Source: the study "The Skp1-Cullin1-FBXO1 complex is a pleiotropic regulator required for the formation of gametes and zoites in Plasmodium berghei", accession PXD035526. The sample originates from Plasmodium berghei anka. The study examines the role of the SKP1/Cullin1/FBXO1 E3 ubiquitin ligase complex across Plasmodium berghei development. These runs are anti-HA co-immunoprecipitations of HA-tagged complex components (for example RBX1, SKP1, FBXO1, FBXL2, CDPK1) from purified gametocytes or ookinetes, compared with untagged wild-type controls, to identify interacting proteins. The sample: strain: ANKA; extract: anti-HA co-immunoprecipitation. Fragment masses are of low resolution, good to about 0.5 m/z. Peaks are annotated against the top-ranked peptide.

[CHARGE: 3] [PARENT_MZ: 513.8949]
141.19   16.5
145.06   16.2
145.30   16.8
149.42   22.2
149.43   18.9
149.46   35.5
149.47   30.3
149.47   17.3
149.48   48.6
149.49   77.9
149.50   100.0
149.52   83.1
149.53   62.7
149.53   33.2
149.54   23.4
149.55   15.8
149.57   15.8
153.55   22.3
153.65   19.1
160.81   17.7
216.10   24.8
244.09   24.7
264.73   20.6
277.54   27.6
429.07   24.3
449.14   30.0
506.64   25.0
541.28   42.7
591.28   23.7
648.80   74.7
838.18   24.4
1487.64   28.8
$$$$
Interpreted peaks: no ion series assigned
Top hit: no peptide assigned